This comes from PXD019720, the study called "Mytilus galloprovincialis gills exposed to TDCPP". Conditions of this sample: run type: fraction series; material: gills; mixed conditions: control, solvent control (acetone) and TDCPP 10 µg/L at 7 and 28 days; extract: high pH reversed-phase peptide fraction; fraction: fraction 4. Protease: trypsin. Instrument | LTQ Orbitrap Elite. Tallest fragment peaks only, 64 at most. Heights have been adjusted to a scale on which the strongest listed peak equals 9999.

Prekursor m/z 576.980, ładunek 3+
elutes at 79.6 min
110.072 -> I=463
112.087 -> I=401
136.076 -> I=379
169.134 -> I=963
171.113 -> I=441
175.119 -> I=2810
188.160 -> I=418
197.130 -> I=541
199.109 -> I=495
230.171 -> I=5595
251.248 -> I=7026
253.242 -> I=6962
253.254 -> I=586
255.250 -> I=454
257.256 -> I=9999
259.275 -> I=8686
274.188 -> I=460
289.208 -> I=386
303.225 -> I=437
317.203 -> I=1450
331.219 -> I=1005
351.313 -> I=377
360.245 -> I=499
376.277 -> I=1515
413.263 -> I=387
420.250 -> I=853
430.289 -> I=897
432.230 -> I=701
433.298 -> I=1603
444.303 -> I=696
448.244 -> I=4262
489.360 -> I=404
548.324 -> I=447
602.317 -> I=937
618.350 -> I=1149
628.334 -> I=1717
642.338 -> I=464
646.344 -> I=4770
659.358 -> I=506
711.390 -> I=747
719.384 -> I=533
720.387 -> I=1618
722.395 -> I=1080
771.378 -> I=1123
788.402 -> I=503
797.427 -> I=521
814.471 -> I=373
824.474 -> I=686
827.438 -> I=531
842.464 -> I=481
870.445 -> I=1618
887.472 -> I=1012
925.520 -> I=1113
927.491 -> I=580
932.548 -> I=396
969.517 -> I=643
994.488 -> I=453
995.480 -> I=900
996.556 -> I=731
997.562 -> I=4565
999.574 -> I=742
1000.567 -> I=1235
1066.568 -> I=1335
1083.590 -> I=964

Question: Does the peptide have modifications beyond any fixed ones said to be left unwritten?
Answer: Yes, the following: a TMT 6/10/11-plex tag on the N-terminus.

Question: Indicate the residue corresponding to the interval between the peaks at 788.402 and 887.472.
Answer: Observed 99.070, residue mass 99.068, matched to valine (V).

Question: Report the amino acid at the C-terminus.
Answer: Arginine (R)

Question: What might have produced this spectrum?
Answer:
1) (+229.16)-SMPTPVVENDVRR (confidence 99%)

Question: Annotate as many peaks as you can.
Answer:
112.09 immonium R-17
175.12 y1
230.17 cleaved tag
289.21 a1
317.20 b1
331.22 y2
413.26 y3-17
420.25 a2
430.29 y3
448.24 b2
618.35 a4
628.33 b4-18
642.34 y5-17
646.34 b4
659.36 y5
771.38 y6-17
788.40 y6
814.47 a6
842.46 b6
870.45 y7-17
887.47 y7
969.52 y8-17
1066.57 y9-17
1083.59 y9

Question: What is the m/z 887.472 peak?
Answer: m/z: 887.472 | Ion: y7 | Description: the last 7 residues (VENDVRR), charge 1+

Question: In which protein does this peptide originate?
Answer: Laminin, alpha 3/5 (MGAL_10B077704, A0A8B6G9Q8), residues 3453 to 3465.